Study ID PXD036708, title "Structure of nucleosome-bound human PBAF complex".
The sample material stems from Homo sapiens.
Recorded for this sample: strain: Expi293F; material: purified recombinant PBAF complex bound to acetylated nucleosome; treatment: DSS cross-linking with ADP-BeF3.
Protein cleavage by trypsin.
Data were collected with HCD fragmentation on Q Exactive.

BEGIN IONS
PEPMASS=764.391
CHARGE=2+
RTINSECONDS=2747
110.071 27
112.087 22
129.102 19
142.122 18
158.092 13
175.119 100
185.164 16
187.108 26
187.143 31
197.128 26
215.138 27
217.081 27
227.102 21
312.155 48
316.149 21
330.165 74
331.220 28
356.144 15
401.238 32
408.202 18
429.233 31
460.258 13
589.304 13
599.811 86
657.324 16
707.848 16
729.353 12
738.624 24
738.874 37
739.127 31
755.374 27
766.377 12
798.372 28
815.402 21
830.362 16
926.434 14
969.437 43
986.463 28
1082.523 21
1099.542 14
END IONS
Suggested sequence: ITDVIGNPEEERR
Match probability: 99%
Modifications: none; Monoisotopic mass: 1526.7689 Da; Matched intensity: 75%; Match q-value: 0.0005; From protein: SWI/SNF-related matrix-associated actin-dependent regulator of chromatin subfamily D member 2 (SMARCD2, Q92925); Organism: Homo sapiens; Termini: one end was not made by the enzyme; Order not fixed by the main ion series: G6-N7, P8-E9
Fragment annotation: 175.119 y1, 599.811 y10++, 330.165 b3, 312.155 b3-H2O, 969.437 y8-NH3, 401.238 a4, 429.233 b4, 187.143 a2, 331.220 y2, 986.463 y8, 798.372 y6-NH3, 215.138 b2, 217.081 internal TD, 197.128 b2-H2O, 112.087 imm. R-NH3, 815.402 y6, 316.149 internal TDV, 1082.523 y9-NH3, 227.102 internal PE, 408.202 y6++, 657.324 y11++, 707.848 y12++, 356.144 internal PEE, 1099.542 y9, 460.258 y3, 158.092 y1-NH3, 589.304 y4